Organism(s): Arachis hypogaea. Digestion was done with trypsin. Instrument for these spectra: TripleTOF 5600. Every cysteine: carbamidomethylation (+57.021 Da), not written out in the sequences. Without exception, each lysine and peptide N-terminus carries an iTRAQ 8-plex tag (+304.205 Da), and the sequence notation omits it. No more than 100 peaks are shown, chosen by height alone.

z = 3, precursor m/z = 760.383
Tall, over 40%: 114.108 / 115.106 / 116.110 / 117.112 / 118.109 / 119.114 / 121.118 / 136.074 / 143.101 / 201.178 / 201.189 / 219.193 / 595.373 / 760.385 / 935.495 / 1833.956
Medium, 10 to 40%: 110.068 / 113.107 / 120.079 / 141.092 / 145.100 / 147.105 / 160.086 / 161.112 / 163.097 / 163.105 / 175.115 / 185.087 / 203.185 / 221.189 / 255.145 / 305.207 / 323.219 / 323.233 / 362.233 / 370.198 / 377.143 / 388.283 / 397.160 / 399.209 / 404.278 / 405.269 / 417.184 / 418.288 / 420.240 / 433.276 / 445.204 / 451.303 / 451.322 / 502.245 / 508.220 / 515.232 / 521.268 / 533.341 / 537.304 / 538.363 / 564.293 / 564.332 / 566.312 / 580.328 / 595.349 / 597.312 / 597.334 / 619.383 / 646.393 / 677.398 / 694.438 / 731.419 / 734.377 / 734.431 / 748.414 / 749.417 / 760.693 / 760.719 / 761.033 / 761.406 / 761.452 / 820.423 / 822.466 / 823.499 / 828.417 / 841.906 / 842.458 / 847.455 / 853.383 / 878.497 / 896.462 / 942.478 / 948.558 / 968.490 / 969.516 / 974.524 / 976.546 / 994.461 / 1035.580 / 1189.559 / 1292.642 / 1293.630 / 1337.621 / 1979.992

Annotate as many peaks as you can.
y(1) +K 451.322
y(3) +GS 595.373
y(4) +V 694.438
y(5) +E 823.499
b(1) +G 362.233
b(2) +A 433.276
b(4) +ML 677.398
b(5) +G 734.431
b(8) +SGG 935.495
y(6)-NH3 969.516
a(2) 405.269
immonium Y 136.074
reporter ion 113.107
reporter ion 114.108
reporter ion 115.106
reporter ion 116.110
reporter ion 117.112
reporter ion 118.109
reporter ion 119.114
reporter ion 121.118

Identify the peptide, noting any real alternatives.
1) GAMLGSGGVSDGYEVGSK | confident

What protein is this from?
non-specific serine/threonine protein kinase (Ahy_B10g100373, A0A444WWB9), residues 237 to 254; it is shared, with other genes numbering 1.

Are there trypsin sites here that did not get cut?
Zero.

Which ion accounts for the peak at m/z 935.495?
m/z 935.495 is b(8): the first 8 residues (GAMLGSGG), charge 1+.